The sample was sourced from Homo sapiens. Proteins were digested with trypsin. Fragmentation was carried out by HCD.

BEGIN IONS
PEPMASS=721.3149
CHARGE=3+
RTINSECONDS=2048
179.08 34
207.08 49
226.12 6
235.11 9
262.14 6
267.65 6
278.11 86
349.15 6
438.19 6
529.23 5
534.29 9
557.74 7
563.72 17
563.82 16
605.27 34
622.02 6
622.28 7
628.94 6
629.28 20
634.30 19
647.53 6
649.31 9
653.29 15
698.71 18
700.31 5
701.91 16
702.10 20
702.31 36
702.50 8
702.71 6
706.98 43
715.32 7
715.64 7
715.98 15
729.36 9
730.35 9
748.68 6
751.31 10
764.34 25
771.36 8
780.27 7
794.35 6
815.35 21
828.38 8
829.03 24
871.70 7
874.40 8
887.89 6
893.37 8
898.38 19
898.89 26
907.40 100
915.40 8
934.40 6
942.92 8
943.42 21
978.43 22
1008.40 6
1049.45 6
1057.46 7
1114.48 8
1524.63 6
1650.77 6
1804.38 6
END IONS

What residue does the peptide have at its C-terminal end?
K = lysine.

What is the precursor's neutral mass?
2160.923 Da, from (m/z − 1.00728) × 3.

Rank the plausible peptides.
* [Carbamyl]-YAAPSKEEEGGGDGHSEAAEK [0.99]

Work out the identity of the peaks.
907.40  y18²⁺
278.11  b2
207.08  b1
605.27  y18³⁺
179.08  a1
898.89  y18-NH3²⁺
978.43  y20²⁺
815.35  y16²⁺
943.42  y9
898.38  y18-H2O²⁺
634.30  y6
715.98  parent-NH3³⁺ M+1
751.31  y15²⁺
1114.48  y12
828.38  y8
942.92  y19²⁺
771.36  y7
715.32  parent-H2O³⁺
1057.46  y11
557.74  y12²⁺
715.64  parent-NH3³⁺
934.40  y19-NH3²⁺
1008.40  b20²⁺
349.15  b3
628.94  y19³⁺
700.31  int(PSKEEE)
529.23  y11²⁺